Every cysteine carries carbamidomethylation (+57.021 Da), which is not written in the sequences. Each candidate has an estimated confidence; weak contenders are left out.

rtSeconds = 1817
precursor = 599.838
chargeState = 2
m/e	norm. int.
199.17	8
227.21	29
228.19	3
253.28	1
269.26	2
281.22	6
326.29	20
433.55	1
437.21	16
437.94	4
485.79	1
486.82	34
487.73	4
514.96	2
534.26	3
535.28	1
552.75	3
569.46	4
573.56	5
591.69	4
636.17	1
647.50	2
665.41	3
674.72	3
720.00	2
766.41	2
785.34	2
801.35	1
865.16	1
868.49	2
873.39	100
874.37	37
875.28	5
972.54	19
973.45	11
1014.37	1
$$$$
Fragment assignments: 873.39 -> y7+, 874.37 -> y7+ iso1, 486.82 -> y8++, 227.21 -> b2+, 326.29 -> b3+, 972.54 -> y8+, 437.21 -> y7++, 973.45 -> y8+ iso1, 199.17 -> a2+, 534.26 -> y4+, 665.41 -> b6+, 535.28 -> y4+ iso1
Peptide call: LIVPELTEER [0.99]
Intensity explained: 82%
Backbone bonds with an ion: 3 of 9
Precursor neutral mass: 1197.661 Da
Residues whose order the peaks leave open: P4-L6, T7-R10

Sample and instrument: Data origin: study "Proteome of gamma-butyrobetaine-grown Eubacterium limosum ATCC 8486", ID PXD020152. The sample was obtained from Eubacterium limosum. The sample: strain: ATCC 8486; genome: CP019962.1; material: cells; treatment: gamma-butyrobetaine as growth substrate; dose: 50 mM; medium: defined anaerobic low salt medium. Digest: trypsin. Instrument: Orbitrap Fusion. Fragment tolerance: 0.5 m/z.